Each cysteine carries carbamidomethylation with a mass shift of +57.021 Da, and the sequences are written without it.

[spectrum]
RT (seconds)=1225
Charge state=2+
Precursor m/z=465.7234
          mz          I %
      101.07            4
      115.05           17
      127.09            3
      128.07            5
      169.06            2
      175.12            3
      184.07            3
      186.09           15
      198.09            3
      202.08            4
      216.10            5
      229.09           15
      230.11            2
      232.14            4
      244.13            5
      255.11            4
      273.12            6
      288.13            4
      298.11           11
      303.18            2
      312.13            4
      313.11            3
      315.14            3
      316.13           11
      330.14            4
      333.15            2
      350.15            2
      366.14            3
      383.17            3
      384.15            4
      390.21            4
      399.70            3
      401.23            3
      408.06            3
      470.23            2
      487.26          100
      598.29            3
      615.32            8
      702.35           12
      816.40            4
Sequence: [Carbamyl]-ANSQPSAGR
Match confidence: 99%
Modifications: carbamylation on the N-terminus | Theoretical neutral mass: 929.4315 Da | Error: +0.8 ppm | Bonds covered: 8 of 8 | Protein's organism: Homo sapiens
Identified fragments: 101.07 = Imm-Q, 115.05 = b1, 175.12 = y1, 184.07 = int(NS-H2O), 198.09 = int(SQ-H2O), 202.08 = int(NS), 216.10 = int(SQ), 229.09 = b2, 232.14 = y2, 244.13 = y5++, 288.13 = a3, 298.11 = b3-H2O, 303.18 = y3, 312.13 = int(NSQ-H2O), 316.13 = b3, 330.14 = int(NSQ), 390.21 = y4, 399.70 = y8-H2O++, 470.23 = y5-NH3, 487.26 = y5, 598.29 = y6-NH3, 615.32 = y6, 702.35 = y7, 816.40 = y8

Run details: Source species: Homo sapiens. Recorded for this sample: material: cells; strain: 143B.TK- and its rho0 derivative (mixed); method: SILAC labelling, Q Exactive; silac mix: rho0 cells versus parental 143B.TK- cells. Proteins were digested with trypsin. Fragmentation type: HCD.